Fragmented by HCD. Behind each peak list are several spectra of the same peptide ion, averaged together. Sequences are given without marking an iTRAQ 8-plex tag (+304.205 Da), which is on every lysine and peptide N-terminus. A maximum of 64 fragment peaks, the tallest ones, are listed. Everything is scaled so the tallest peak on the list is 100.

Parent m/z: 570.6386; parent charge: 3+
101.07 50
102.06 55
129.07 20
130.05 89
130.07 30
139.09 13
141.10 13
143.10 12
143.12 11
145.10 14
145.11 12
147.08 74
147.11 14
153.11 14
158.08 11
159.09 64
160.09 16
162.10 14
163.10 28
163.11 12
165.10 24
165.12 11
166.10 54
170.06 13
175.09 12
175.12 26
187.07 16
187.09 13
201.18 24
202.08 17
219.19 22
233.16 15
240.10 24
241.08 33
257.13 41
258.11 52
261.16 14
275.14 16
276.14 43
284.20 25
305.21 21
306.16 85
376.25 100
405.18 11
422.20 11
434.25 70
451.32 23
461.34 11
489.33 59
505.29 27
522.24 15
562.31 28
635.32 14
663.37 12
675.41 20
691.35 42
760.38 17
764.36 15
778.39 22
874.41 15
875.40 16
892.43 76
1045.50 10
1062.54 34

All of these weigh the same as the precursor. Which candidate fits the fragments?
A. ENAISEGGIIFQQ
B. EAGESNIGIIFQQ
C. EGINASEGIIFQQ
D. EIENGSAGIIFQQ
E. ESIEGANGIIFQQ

Answer: B
Matched fragment ions of the b and y series: 5 for A, 10 for B, 5 for C, 5 for D and 5 for E.

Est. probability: 99%
Assignments: 130.05 [y1-NH3] | 892.43 [b6] | 147.08 [y1] | 434.25 [b1] | 102.06 [Imm-E] | 258.11 [y2-NH3] | 101.07 [Imm-Q] | 691.35 [b4] | 257.13 [y2-H2O] | 1062.54 [b8] | 562.31 [b3] | 505.29 [b2] | 284.20 [internal IGI] | 778.39 [b5] | 305.21 [intact tag] | 129.07 [y1-H2O] | 760.38 [b5-H2O] | 875.40 [b6-NH3] | 275.14 [y2] | 874.41 [b6-H2O] | 663.37 [a4] | 405.18 [y3-NH3] | 422.20 [y3] | 1045.50 [b8-NH3]